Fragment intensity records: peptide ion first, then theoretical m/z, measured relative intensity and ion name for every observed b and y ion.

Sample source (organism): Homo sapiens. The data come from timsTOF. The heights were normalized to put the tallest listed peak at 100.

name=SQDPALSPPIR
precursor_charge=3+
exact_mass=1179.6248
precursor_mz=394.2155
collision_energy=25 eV
285.17 ... 100 <y5++>
483.27 ... 55 <y9++>
482.31 ... 49 <y4>
288.20 ... 46 <y2>
612.30 ... 46 <b6>
385.26 ... 24 <y3>
//

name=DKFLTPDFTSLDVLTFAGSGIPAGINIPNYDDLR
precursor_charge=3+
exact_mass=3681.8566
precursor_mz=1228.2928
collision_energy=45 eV
892.42 ... 100 <y7>
956.49 ... 96 <b17++>
847.44 ... 91 <b15++>
518.26 ... 59 <y4>
1119.54 ... 56 <y9>
1113.57 ... 54 <b21++>
1057.03 ... 49 <b20++>
1457.74 ... 49 <y13>
1162.10 ... 43 <b22++>
964.48 ... 41 <b8>
288.20 ... 38 <y2>
605.33 ... 37 <b5>
1265.64 ... 36 <b11>
504.28 ... 32 <b4>
1005.50 ... 31 <y8>
403.23 ... 30 <y3>
920.97 ... 27 <b16++>
729.37 ... 25 <y13++>
1396.23 ... 23 <b27++>
1289.65 ... 20 <y11>
//

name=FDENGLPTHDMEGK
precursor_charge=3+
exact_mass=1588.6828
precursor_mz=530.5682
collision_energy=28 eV
914.40 ... 100 <y8>
817.35 ... 75 <y7>
457.71 ... 68 <y8++>
514.25 ... 67 <y9++>
721.81 ... 63 <y13++>
333.18 ... 56 <y3>
263.10 ... 52 <b2>
542.76 ... 48 <y10++>
392.15 ... 47 <b3>
722.30 ... 47 <b13++>
599.78 ... 42 <y11++>
563.21 ... 40 <b5>
664.30 ... 37 <y12++>
716.30 ... 36 <y6>
579.24 ... 36 <y5>
629.26 ... 36 <b11++>
1084.51 ... 33 <y10>
1027.49 ... 30 <y9>
1198.55 ... 22 <y11>
409.18 ... 21 <y7++>
464.22 ... 17 <y4>
676.29 ... 16 <b6>
//

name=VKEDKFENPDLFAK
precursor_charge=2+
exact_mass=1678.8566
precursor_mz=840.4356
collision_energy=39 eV
600.34 ... 100 <b5>
690.38 ... 88 <y6>
472.24 ... 87 <b4>
1080.54 ... 72 <y9>
1452.70 ... 62 <y12>
876.45 ... 61 <b7>
478.30 ... 55 <y4>
804.43 ... 55 <y7>
365.22 ... 40 <y3>
357.21 ... 39 <b3>
933.47 ... 39 <y8>
747.40 ... 37 <b6>
1462.72 ... 30 <b12>
990.49 ... 27 <b8>
1202.57 ... 22 <b10>
//

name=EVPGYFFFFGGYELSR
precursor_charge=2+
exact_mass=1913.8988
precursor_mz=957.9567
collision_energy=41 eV
928.45 ... 100 <y8>
667.34 ... 64 <y5>
840.39 ... 57 <b7>
1075.52 ... 55 <y9>
724.36 ... 54 <y6>
375.24 ... 50 <y3>
693.32 ... 44 <b6>
1134.53 ... 43 <b9>
1589.74 ... 34 <y13>
781.38 ... 29 <y7>
546.26 ... 26 <b5>
987.46 ... 20 <b8>
1369.66 ... 20 <y11>
//

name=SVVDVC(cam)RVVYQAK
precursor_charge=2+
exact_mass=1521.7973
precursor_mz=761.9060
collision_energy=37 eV
509.27 ... 100 <y4>
346.21 ... 33 <y3>
608.34 ... 31 <y5>
218.15 ... 23 <y2>
660.30 ... 13 <b6>
915.47 ... 10 <b8>
1014.54 ... 8 <b9>
1376.70 ... 8 <b12>
1237.64 ... 6 <y10>
1122.61 ... 5 <y9>
//

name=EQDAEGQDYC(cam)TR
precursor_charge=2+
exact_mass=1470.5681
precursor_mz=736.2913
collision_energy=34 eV
899.37 ... 100 <y7>
714.29 ... 81 <y5>
276.17 ... 75 <y2>
1214.47 ... 73 <y10>
1036.39 ... 67 <b9>
258.11 ... 62 <b2>
436.20 ... 48 <y3>
444.17 ... 44 <b4>
573.22 ... 42 <b5>
630.24 ... 38 <b6>
599.26 ... 38 <y4>
873.32 ... 36 <b8>
758.30 ... 35 <b7>
1099.45 ... 35 <y9>
373.14 ... 26 <b3>
842.35 ... 26 <y6>
1028.41 ... 24 <y8>
//

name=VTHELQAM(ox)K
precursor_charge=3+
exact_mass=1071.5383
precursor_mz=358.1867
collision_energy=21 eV
487.24 ... 100 <y8++>
735.37 ... 99 <y6>
467.22 ... 62 <b4>
365.19 ... 58 <y3>
493.24 ... 50 <y4>
//

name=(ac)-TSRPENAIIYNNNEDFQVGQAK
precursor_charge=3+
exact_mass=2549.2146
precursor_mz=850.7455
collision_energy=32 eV
594.31 ... 100 <b10++>
630.36 ... 93 <y6>
568.27 ... 86 <y10++>
512.77 ... 70 <b9++>
1021.49 ... 67 <y9>
625.29 ... 66 <y11++>
960.94 ... 55 <b16++>
1024.97 ... 46 <b17++>
1074.50 ... 45 <b18++>
708.35 ... 40 <b12++>
911.46 ... 40 <b8>
763.85 ... 39 <y13++>
403.23 ... 38 <y4>
502.30 ... 34 <y5>
892.45 ... 30 <y8>
912.45 ... 27 <y16++>
1024.54 ... 27 <b9>
1415.69 ... 20 <b12>
1249.58 ... 17 <y11>
777.43 ... 16 <y7>
//

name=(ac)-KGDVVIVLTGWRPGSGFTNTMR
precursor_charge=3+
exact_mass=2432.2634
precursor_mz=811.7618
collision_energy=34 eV
683.90 ... 100 <b12++>
534.25 ... 91 <y10++>
457.21 ... 90 <y8++>
1132.09 ... 87 <y21++>
1046.06 ... 78 <y19++>
733.85 ... 77 <y13++>
1103.58 ... 76 <y20++>
996.53 ... 65 <y18++>
343.16 ... 60 <b3>
541.30 ... 59 <b5>
890.45 ... 57 <y16++>
946.99 ... 57 <y17++>
442.23 ... 39 <b4>
753.45 ... 35 <b7>
906.49 ... 32 <b17++>
654.38 ... 30 <b6>
769.37 ... 30 <y6>
//

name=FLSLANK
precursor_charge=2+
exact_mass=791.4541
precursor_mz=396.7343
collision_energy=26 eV
445.28 ... 100 <y4>
261.16 ... 74 <b2>
645.39 ... 71 <y6>
532.31 ... 70 <b5>
332.19 ... 69 <y3>
532.31 ... 61 <y5>
261.16 ... 52 <y2>
348.19 ... 38 <b3>
//